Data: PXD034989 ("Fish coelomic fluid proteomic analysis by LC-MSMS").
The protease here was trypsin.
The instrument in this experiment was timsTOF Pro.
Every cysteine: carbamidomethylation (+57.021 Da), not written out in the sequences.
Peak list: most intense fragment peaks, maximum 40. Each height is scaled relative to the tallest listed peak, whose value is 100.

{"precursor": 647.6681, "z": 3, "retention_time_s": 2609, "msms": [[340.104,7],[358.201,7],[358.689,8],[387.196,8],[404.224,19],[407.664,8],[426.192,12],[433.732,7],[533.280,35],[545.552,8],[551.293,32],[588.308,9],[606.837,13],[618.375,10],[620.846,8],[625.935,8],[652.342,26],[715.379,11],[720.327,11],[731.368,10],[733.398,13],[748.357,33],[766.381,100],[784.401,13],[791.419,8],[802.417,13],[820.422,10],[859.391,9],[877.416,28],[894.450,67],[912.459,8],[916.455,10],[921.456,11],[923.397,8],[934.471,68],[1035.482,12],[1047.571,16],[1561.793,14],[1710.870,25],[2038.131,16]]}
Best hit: APVHQLSSNLQNTFTQR (firm, 99%)
Modified residues: none
Molecular formula: C83H133N27O27
Error: -2.0 ppm
Explained intensity: 65%
Bonds covered: 9 of 16
Precursor neutral mass: 1939.982 Da
Residues whose order the peaks leave open: A1-Q5, L6-S7, T15-R17
Matched peaks:
b_7-H2O++ 358.201
b_7-NH3++ 358.689
y_3-NH3 387.196
y_3 404.224
b_5 533.280
y_4 551.293
b_11++ 588.308
y_5 652.342
b_7-H2O 715.379
b_7 733.398
y_6 766.381
b_8-H2O 802.417
b_8 820.422
y_7-NH3 877.416
y_7 894.450
b_9-H2O 916.455
b_9 934.471
b_10 1047.571